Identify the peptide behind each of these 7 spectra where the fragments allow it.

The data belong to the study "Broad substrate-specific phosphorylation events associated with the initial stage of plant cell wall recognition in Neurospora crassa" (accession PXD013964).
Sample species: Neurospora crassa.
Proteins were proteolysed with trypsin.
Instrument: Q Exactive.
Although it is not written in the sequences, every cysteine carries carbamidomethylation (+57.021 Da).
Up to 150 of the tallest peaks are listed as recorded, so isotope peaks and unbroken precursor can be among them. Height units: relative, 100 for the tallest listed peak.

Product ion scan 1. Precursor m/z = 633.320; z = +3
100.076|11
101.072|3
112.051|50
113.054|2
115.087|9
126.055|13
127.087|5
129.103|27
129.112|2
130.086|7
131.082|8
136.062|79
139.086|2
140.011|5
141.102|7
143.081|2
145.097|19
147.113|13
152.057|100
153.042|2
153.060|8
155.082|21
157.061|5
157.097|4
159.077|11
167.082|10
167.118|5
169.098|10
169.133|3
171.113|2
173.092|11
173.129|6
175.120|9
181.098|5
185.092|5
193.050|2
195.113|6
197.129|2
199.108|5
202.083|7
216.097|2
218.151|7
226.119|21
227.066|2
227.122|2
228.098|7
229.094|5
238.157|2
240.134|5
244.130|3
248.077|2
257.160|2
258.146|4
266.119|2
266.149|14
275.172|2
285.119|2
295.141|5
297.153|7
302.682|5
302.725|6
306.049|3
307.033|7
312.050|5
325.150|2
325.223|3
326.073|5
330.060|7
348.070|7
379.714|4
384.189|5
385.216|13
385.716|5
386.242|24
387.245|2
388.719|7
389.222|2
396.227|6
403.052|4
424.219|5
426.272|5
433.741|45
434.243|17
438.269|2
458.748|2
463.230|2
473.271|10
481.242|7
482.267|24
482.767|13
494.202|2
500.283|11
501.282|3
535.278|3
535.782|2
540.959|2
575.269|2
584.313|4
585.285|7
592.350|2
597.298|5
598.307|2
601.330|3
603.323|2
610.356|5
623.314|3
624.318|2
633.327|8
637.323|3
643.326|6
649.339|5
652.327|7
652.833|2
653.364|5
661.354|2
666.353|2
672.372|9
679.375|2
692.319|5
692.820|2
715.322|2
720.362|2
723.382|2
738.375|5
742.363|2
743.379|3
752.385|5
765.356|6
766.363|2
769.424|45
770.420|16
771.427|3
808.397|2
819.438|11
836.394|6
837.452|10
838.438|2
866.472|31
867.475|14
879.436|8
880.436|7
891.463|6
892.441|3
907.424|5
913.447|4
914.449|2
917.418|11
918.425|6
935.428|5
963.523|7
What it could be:
1. SAS(ph)PVKTPSPPPAQSPAAK: 0.85
2. SASPVKT(ph)PSPPPAQSPAAK: 0.10
3. S(ph)ASPVKTPSPPPAQSPAAK: 0.05
The fragments leave the site open.
Neutral mass: 1896.938 Da
Matched peaks (best match): y1 +K at 147.113, y2 +A at 218.151, y3++ +A at 145.097, y4 +P at 386.242, y5 +S at 473.271, y6 +Q at 601.330, y7 +A at 672.372, y8 +P at 769.424, y8++ at 385.216, y9 +P at 866.472, y9++ at 433.741, y10 +P at 963.523, y10++ at 482.267, b2 +SA at 159.077, b3 +S(ph) at 326.073, b9 at 935.428, y1-H2O at 129.103, y1-NH3 at 130.086, y6-NH3 at 584.313, y8-NH3 at 752.385, b3-H3PO4 at 228.098, b4-H3PO4 at 325.150, b5-H3PO4 at 424.219, b7-H3PO4 at 653.364, b9-H3PO4 at 837.452, b9-H2O at 917.418, a2 at 131.082, a9 at 907.424, int(PAA) at 240.134, int(PPA) at 266.149, int(PVK) at 325.223, int(PAQS) at 384.189, int(PVKT) at 426.272, int(PPAQS) at 481.242, int(PVKTPS) at 610.356, immonium Q at 101.072, y8++ M+1 at 385.716, y4 M+1 at 387.245, y9++ M+1 at 434.243, y10++ M+1 at 482.767, y9 M+1 at 867.475, b9-H2O M+1 at 918.425

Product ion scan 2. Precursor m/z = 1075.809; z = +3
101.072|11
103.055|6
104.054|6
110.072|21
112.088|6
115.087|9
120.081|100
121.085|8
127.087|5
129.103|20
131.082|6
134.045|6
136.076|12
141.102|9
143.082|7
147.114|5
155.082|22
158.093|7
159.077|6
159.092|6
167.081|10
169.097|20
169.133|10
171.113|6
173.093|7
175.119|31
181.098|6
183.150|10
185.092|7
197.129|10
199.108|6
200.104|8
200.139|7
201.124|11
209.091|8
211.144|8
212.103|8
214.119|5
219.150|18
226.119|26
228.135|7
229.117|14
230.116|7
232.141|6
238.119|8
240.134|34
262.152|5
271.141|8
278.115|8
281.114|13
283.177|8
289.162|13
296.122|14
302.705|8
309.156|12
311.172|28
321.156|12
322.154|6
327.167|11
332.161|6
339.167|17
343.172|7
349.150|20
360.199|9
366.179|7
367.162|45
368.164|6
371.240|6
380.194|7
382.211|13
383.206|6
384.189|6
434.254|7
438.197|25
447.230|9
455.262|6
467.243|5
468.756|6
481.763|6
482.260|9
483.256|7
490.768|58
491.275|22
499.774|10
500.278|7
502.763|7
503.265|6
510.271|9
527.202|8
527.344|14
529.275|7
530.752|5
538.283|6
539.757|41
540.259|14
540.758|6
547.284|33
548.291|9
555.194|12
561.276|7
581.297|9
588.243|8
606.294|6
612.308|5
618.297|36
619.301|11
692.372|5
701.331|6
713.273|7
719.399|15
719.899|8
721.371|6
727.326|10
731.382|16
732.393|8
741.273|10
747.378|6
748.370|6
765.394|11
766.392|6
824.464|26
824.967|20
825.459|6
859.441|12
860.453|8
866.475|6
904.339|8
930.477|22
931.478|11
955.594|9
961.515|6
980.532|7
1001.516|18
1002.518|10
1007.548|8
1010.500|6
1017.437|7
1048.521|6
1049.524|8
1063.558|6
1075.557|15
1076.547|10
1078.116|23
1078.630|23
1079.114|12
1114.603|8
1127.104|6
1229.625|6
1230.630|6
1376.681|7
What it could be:
1. MNGDHWYLYITSPTSSLT(ph)PPRT(ph)PTSSR: 0.25
2. MNGDHWYLYITS(ph)PTSSLTPPRT(ph)PTSSR: 0.15
3. MNGDHWYLYITSPTSS(ph)LTPPRT(ph)PTSSR: 0.10
4. MNGDHWYLYITSPTS(ph)SLTPPRT(ph)PTSSR: 0.10
The fragments leave the site open.
Neutral mass: 3224.405 Da
Matched peaks (best match): y1 +R at 175.119, y2 +S at 262.152, y5 +PTS at 547.284, y9++ at 539.757, b5 at 555.194, b6 +W at 741.273, b7 +Y at 904.339, b8 +L at 1017.437, y1-NH3 at 158.093, y3-NH3 at 332.161, y5-H2O at 529.275, y9-H3PO4 at 980.532, y9-H3PO4++ at 490.768, y9-H2O++ at 530.752, a5 at 527.202, immonium M at 104.054, immonium H at 110.072, immonium R-NH3 at 112.088, immonium Y at 136.076, immonium W at 159.092, y9++ M+1 at 540.259, y9++ M+2 at 540.758, y5 M+1 at 548.291

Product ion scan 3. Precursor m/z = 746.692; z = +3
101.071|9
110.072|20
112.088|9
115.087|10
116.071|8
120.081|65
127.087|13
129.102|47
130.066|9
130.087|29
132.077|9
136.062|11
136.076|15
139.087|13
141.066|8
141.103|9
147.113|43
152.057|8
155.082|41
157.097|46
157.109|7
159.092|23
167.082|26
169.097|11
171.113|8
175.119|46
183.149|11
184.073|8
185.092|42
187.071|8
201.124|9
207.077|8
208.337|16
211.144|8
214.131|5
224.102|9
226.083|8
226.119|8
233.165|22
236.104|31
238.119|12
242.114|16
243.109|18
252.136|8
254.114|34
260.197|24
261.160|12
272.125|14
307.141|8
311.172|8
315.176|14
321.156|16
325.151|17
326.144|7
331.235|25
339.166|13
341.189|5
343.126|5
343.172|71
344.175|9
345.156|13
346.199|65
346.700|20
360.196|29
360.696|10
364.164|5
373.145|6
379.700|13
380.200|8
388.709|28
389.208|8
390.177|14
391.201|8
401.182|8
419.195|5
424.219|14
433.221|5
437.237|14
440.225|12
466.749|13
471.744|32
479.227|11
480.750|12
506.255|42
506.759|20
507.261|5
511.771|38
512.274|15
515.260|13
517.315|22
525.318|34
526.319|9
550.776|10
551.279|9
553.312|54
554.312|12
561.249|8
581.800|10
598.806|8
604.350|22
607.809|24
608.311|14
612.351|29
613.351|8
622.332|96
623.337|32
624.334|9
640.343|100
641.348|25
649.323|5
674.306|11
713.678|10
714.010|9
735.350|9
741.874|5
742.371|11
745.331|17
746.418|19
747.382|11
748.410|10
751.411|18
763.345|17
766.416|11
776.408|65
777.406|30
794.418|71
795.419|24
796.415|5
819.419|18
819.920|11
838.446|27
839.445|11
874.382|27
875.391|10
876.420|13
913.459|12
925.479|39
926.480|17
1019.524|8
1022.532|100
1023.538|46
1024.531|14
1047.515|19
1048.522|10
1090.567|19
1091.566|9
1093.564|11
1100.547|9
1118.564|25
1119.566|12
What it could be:
1. RGEPIS(ph)PGPSSAPSSFSWAIK: 0.60
2. RGEPISPGPS(ph)SAPSSFSWAIK: 0.30
3. RGEPISPGPSS(ph)APSSFSWAIK: 0.05
The fragments leave the site open.
Neutral mass: 2237.054 Da
Matched peaks (best match): y1 +K at 147.113, y2 +I at 260.197, y3 +A at 331.235, y4 +W at 517.315, y5 +S at 604.350, y6 +F at 751.411, y7 +S at 838.446, y8 +S at 925.479, y9 +P at 1022.532, y9++ at 511.771, y10 +A at 1093.564, b2 +RG at 214.131, b3 +E at 343.172, b4 +P at 440.225, b5 +I at 553.312, b8 +S(ph)PG at 874.382, y1-H2O at 129.102, y1-NH3 at 130.087, y11-H2O++ at 581.800, b3-NH3 at 326.144, b6-H3PO4 at 622.332, b7-H3PO4++ at 360.196, b8-H3PO4 at 776.408, b8-H3PO4++ at 388.709, b9-H3PO4++ at 437.237, b10-H3PO4++ at 480.750, b11-H3PO4 at 1047.515, b12-H3PO4 at 1118.564, a3 at 315.176, a5 at 525.318, int(PG-CO) at 127.087, int(AP-CO) at 141.103, int(PG) at 155.082, int(PS-CO) at 157.097, int(PS-H2O) at 167.082, int(AP) at 169.097, int(PI-CO) at 183.149, int(PS) at 185.092, int(GE) at 187.071, int(PI) at 211.144, int(GPS-H2O) at 224.102, int(GPS) at 242.114, int(PGP) at 252.136, int(PSS-H2O) at 254.114, int(PSS) at 272.125, int(PGPS) at 339.166, int(SWA) at 345.156, int(PSSF) at 419.195, immonium R-NH3 at 112.088, immonium F at 120.081, immonium W at 159.092, b3 M+1 at 344.175, b7-H3PO4++ M+1 at 360.696, b8-H3PO4++ M+1 at 389.208, y9++ M+1 at 512.274, a5 M+1 at 526.319, b5 M+1 at 554.312, b6-H3PO4 M+1 at 623.337, b8-H3PO4 M+1 at 777.406, y7 M+1 at 839.445, b8 M+1 at 875.391, y8 M+1 at 926.480, y9 M+1 at 1023.538, b11-H3PO4 M+1 at 1048.522, b12-H3PO4 M+1 at 1119.566

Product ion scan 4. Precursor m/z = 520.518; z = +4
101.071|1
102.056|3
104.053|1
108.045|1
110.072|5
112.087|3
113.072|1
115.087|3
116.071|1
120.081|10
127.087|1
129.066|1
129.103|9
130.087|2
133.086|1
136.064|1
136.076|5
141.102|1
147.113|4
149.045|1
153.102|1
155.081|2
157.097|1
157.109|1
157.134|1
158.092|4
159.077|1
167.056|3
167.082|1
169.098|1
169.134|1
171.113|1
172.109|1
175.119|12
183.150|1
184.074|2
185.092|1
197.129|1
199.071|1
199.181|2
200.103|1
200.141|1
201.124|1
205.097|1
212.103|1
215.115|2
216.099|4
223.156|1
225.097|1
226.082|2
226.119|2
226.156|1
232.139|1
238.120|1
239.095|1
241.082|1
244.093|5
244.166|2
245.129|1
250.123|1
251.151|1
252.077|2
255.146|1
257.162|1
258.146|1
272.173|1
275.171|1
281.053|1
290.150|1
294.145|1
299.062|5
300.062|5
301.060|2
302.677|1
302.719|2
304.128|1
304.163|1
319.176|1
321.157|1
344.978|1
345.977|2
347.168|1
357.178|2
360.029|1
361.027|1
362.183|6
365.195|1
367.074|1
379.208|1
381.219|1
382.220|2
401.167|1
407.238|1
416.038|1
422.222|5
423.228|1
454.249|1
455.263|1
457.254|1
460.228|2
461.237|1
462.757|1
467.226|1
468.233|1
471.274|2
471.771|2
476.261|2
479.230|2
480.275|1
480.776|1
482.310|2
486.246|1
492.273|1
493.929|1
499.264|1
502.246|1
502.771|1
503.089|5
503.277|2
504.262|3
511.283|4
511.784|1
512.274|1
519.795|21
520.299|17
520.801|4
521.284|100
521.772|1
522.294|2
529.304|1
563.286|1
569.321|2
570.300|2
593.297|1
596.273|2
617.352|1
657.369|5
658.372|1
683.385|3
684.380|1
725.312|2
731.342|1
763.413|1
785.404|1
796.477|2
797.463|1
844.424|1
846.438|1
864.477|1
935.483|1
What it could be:
1. TS(ph)SRGPYLVPQRPGLNTR: 0.20
2. TSS(ph)RGPYLVPQRPGLNTR: 0.15
3. TSSRGPY(ph)LVPQRPGLNTR: 0.15
4. T(ph)SSRGPYLVPQRPGLNTR: 0.05
The fragments leave the site open.
Neutral mass: 2078.043 Da
Matched peaks (best match): y1 +R at 175.119, y6 at 657.369, y7++ +R at 407.238, y8++ +Q at 471.274, y10++ +VP at 569.321, y1-H2O at 157.109, y1-NH3 at 158.092, y8-NH3++ at 462.757, y9-NH3++ at 511.283, y11-NH3++ at 617.352, b7-H3PO4 at 731.342, b8-H3PO4 at 844.424, immonium Q at 101.071, immonium R-NH3 at 112.087, immonium Y at 136.076, y9-NH3++ M+1 at 511.784, y6 M+1 at 658.372

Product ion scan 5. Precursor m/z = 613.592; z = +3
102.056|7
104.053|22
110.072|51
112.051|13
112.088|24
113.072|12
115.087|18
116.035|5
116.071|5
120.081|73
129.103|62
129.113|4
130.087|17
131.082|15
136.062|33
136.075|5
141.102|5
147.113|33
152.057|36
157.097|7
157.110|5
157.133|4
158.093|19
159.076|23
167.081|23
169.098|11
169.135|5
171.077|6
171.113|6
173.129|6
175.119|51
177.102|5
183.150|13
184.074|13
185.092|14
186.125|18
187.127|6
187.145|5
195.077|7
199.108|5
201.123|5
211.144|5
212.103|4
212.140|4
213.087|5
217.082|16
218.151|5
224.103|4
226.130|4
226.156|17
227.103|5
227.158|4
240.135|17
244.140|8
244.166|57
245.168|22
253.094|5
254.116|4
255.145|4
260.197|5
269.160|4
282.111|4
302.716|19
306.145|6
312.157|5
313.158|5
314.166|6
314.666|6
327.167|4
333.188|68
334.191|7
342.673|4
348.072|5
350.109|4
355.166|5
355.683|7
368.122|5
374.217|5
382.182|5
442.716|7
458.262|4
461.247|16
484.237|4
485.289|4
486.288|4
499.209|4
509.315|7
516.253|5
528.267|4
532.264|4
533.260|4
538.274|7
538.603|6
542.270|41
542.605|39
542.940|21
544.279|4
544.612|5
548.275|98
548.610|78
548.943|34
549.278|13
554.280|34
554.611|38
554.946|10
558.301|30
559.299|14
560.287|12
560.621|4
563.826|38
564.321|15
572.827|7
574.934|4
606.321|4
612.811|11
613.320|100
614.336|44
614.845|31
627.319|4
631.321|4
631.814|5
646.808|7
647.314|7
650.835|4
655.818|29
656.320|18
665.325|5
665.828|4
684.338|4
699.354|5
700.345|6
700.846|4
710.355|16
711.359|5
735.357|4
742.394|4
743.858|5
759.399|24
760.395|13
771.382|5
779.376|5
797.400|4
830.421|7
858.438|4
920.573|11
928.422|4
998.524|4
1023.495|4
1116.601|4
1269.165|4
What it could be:
1. RSS(ph)S(ph)CSVRPTLDTGR: 0.50
2. RS(ph)SS(ph)CSVRPTLDTGR: 0.15
3. RSS(ph)SCS(ph)VRPTLDTGR: 0.10
4. RS(ph)S(ph)SCSVRPTLDTGR: 0.05
The fragments leave the site open.
Neutral mass: 1837.754 Da
Matched peaks (best match): y1 +R at 175.119, y3 +TG at 333.188, y7 at 759.399, y11++ at 631.321, b2 +RS at 244.140, y1-H2O at 157.110, y1-NH3 at 158.093, b2-H2O at 226.130, b3-H3PO4 at 313.158, a1 at 129.113, immonium R-NH3 at 112.088, y3 M+1 at 334.191

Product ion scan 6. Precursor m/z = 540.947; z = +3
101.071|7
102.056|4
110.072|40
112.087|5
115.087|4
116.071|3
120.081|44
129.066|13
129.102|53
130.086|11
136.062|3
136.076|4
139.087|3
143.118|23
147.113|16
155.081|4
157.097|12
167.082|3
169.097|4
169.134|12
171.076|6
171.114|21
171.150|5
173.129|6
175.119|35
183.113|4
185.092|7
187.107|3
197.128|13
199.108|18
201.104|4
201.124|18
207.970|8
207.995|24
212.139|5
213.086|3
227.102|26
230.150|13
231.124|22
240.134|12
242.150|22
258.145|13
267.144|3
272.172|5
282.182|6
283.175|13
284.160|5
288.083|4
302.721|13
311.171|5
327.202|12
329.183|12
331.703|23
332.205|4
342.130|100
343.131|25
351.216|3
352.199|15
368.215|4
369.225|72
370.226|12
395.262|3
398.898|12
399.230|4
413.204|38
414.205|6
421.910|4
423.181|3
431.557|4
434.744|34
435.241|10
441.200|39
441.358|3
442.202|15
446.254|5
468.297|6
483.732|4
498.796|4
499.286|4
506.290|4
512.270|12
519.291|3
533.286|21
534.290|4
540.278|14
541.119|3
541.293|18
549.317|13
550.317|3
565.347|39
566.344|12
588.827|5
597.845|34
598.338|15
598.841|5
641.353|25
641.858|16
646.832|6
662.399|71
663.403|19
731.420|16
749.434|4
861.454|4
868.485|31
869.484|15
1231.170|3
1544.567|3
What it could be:
1. AGLSPTKHS(ph)PPVPPR: 0.99
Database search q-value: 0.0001
Neutral mass: 1619.819 Da
Matched peaks: y1 +R at 175.119, y2 +P at 272.172, y3 +P at 369.225, y4 +V at 468.297, y5 +P at 565.347, y5++ at 283.175, y6 +P at 662.399, y6++ at 331.703, y8++ +HS(ph) at 483.732, y11++ +PTK at 646.832, b2 +AG at 129.066, b3 +L at 242.150, b4 +S at 329.183, y3-H2O at 351.216, y3-NH3 at 352.199, y7-H3PO4 at 731.420, y8-H3PO4 at 868.485, y8-H3PO4++ at 434.744, y9-H3PO4++ at 498.796, y10-H3PO4++ at 549.317, y11-H3PO4++ at 597.845, y12-H3PO4++ at 641.353, b4-H2O at 311.171, b9-H3PO4 at 861.454, a2 at 101.071, int(GL-CO) at 143.118, int(SP-CO) at 157.097, int(SP-H2O) at 167.082, int(PV-CO) at 169.134, int(GL) at 171.114, int(LS-CO) at 173.129, int(LS-H2O) at 183.113, int(SP) at 185.092, int(PV) at 197.128, int(PT) at 199.108, int(LS) at 201.124, int(TK-H2O) at 212.139, int(TK) at 230.150, int(GLS-H2O) at 240.134, int(GLS) at 258.145, int(PTK) at 327.202, immonium H at 110.072, immonium R-NH3 at 112.087, y6++ M+1 at 332.205, y3 M+1 at 370.226, y12-H3PO4++ M+1 at 641.858, y6 M+1 at 663.403, y8-H3PO4 M+1 at 869.484

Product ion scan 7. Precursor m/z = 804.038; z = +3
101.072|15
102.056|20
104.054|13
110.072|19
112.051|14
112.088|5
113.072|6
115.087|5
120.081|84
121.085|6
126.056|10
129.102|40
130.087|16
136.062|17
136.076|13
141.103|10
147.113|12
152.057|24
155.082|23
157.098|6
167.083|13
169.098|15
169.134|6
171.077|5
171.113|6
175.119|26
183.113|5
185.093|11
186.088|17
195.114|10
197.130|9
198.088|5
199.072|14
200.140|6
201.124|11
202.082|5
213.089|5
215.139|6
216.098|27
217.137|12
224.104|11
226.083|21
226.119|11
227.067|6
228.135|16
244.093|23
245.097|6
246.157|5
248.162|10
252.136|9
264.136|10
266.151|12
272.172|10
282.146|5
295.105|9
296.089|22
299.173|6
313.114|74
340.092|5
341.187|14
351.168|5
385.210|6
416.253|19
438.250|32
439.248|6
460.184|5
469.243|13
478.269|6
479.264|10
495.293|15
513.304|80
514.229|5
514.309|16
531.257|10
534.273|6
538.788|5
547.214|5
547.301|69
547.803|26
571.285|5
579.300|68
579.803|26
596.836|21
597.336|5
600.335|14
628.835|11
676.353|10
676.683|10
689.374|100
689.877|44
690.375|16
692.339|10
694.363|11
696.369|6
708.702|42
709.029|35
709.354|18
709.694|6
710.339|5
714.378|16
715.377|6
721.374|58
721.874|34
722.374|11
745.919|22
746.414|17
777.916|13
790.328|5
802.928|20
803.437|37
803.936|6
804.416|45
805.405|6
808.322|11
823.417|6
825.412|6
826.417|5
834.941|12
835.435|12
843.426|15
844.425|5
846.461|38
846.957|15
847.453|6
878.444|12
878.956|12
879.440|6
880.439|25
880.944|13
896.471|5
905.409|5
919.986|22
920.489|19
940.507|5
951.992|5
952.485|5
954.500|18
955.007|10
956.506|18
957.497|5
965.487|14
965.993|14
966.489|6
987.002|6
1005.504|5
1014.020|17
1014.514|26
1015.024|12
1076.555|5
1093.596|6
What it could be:
1. AST(ph)PDKQPPSSFMLENSPPATK: 0.65
2. AS(ph)TPDKQPPSSFMLENSPPATK: 0.25
The fragments leave the site open.
Neutral mass: 2409.092 Da
Matched peaks (best match): y1 +K at 147.113, y2 +T at 248.162, y4 +PA at 416.253, y5 +P at 513.304, y6 +S at 600.335, y7 +N at 714.378, y8 +E at 843.426, y9 +L at 956.506, b3 +AST(ph) at 340.092, b7 at 808.322, y1-H2O at 129.102, y1-NH3 at 130.087, y5-H2O at 495.293, y7-H2O at 696.369, y8-H2O at 825.412, immonium Q at 101.072, immonium E at 102.056, immonium M at 104.054, immonium F at 120.081, immonium F M+1 at 121.085, y5 M+1 at 514.309, y7 M+1 at 715.377, y8-H2O M+1 at 826.417, y8 M+1 at 844.425